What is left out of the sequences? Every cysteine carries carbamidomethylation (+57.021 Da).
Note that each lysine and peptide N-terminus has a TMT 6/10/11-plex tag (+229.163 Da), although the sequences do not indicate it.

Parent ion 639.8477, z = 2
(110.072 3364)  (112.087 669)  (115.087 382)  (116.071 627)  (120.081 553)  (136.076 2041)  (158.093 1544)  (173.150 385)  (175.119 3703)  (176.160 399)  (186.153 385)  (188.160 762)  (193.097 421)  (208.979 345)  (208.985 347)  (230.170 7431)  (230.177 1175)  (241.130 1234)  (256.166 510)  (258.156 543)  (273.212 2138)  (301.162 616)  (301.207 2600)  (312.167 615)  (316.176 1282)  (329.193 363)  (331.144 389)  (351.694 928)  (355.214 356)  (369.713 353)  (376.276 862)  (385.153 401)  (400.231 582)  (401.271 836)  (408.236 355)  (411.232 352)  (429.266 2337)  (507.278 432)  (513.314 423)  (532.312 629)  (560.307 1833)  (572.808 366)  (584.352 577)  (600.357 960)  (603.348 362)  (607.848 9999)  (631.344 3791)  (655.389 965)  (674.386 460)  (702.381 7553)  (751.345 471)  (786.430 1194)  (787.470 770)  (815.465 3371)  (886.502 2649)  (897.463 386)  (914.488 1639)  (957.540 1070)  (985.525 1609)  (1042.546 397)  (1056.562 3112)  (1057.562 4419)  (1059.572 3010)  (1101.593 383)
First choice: AQMAALAAM[Oxidation]R
How sure: 99%
Alternatives: none close
Mods: oxidation on M9 | Monoisotopic mass: 1277.6787 Da | Mass error: +1.7 ppm | Share of listed intensity explained: 64% | Taxon: Homo sapiens | Precursor neutral mass: 1277.681 Da
Peak annotations: y1 (175.119), b1 (301.207), b2 (429.266), b3 (560.307), b4 (631.344), b5 (702.381), b6 (815.465), b7 (886.502), b8 (957.540), y1-NH3 (158.093), y2-CH4SO (258.156), y3-CH4SO (329.193), y4-CH4SO (400.231), y5-CH4SO (513.314), y6-CH4SO (584.352), y7-CH4SO (655.389), y8-CH4SO (786.430), y9-CH4SO (914.488), a1 (273.212), a2 (401.271), a3 (532.312), a4 (603.348), a5 (674.386), a6 (787.470), p-CH4SO^2 (607.848), internal AAL (256.166), internal QMA (331.144), imm R-NH3 (112.087), whole tag (230.170)

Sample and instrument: Source species: Homo sapiens. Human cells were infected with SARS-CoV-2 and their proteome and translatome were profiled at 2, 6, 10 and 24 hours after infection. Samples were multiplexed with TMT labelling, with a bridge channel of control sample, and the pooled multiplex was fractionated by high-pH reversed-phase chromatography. The sample: run type: fraction series; material: cells; fraction: 7. Protein digestion was performed with trypsin. The spectra come from Q Exactive HF, and fragmentation was by HCD.